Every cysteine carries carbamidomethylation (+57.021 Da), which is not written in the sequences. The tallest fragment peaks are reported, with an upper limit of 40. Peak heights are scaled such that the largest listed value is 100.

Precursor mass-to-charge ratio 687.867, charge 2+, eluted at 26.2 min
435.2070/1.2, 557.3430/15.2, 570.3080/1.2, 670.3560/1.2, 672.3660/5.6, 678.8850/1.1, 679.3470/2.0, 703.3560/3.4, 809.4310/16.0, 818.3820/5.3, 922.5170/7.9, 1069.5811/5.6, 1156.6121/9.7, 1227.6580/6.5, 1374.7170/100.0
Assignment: FASFLHDPTIAR
Chance of being right: 0.99
Modifications: none; Elemental formula: C64H95N17O17; Calculated monoisotopic mass: 1373.7092 Da; Intensity explained: 98%; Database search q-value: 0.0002; From protein: ATP synthase F1, delta subunit (AM587_10004039, W2HKT2); Residues: 90-101; Protein's organism: Phytophthora nicotianae; Precursor neutral mass: 1373.719 Da
Assigned peaks:
435.2070/1.2 "b4-H2O", 557.3430/15.2 "y5", 570.3080/1.2 "?", 670.3560/1.2 "?", 672.3660/5.6 "y6", 678.8850/1.1 "?", 679.3470/2.0 "prec-NH3++", 703.3560/3.4 "b6", 809.4310/16.0 "y7", 818.3820/5.3 "b7", 922.5170/7.9 "y8", 1069.5811/5.6 "y9", 1156.6121/9.7 "y10", 1227.6580/6.5 "y11", 1374.7170/100.0 "prec"

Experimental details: The sample derives from Phytophthora nicotianae. Sample details: material: zoospore flagella membrane fraction; time: zoospore stage; medium: V8 liquid medium, then 2% water agar for 7 days, zoospores released in water; extract: membrane-enriched (Mem-PER), SDS-PAGE gel band in-gel tryptic digest. The sample was digested using trypsin. Measured on timsTOF Pro.